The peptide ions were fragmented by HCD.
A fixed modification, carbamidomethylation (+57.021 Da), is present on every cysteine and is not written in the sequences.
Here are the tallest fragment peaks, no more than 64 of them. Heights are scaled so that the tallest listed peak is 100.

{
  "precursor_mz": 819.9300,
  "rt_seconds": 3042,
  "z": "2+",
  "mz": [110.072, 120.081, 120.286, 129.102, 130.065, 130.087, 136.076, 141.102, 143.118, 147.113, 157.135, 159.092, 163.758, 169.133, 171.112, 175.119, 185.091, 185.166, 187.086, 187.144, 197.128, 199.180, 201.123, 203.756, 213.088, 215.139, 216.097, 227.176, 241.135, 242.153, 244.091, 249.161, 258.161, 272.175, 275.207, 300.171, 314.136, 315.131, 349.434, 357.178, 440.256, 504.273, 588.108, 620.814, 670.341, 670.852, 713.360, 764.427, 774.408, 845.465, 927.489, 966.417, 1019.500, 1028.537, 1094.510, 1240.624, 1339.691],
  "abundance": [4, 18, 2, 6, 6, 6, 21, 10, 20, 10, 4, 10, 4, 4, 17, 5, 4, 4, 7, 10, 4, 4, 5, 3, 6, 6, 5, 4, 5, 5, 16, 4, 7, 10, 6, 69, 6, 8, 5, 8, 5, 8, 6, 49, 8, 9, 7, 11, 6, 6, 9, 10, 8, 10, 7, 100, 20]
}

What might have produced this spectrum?
  LWVPDTYFLNDKK - 0.99

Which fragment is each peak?
y10+ at 1240.624, b2+ at 300.171, y10++ at 620.814, immonium Y at 136.076, y11+ at 1339.691, immonium F at 120.081, y6+ at 764.427, y1+ at 147.113, a2+ at 272.175, immonium W at 159.092, y8+ at 1028.537, y7+ at 927.489, y11++ at 670.341, y4+ at 504.273, y1-H2O+ at 129.102, PD internal at 213.088, PDT internal at 314.136, y1-NH3+ at 130.087, y2+ at 275.207, VP internal at 197.128, VP-CO internal at 169.133, PD-CO internal at 185.091

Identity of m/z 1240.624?
The annotation at m/z 1240.624 is y10+, which stands for the last 10 residues (PDTYFLNDKK), charge 1+.